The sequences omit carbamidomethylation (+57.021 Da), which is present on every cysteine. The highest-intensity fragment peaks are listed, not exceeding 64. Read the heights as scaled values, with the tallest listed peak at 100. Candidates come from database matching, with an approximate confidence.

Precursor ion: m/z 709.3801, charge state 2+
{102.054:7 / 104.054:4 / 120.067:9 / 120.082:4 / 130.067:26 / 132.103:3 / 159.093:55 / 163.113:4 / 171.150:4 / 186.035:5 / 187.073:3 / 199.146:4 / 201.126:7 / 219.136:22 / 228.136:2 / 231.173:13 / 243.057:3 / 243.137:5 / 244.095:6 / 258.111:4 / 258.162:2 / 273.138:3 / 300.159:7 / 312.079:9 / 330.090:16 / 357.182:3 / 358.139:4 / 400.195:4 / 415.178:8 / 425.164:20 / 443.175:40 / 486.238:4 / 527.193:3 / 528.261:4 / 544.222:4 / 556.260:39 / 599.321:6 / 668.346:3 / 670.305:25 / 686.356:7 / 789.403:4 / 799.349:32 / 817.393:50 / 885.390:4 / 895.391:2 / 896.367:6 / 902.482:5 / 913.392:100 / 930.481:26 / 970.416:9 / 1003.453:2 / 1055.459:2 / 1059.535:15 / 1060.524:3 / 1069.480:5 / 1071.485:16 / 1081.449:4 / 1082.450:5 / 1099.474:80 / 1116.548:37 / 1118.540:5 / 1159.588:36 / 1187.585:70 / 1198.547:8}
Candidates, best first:
1) ERAEISMLEGAVL: 98%
Modified residues: none; Formula: C60H104N16O21S; Theoretical neutral mass: 1416.7283 Da; Bond coverage: 9 of 12; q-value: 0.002; Precursor neutral mass: 1416.746 Da; Termini: one end was not made by the enzyme; Order taken from the database: E1-E4
Identified fragments: 132.103 y1 | 231.173 y2 | 486.238 b4 | 599.321 b5 | 686.356 b6 | 817.393 b7 | 930.481 b8 | 1059.535 b9 | 1116.548 b10 | 1187.585 b11 | 668.346 b6-H2O | 400.195 b7-H2O^2 | 102.054 a1 | 258.162 a2 | 789.403 a7 | 902.482 a8 | 1159.588 a11 | 228.136 internal GAV | 258.111 internal EGA | 300.159 internal LEG | 357.182 internal EGAV | 104.054 Imm-M

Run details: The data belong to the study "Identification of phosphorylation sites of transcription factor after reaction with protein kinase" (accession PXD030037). Sample species: Malus domestica. Conditions of this sample: extract: in-gel chymotrypsin digest. Cleaved with chymotrypsin. What were the spectra measured on? Q Exactive.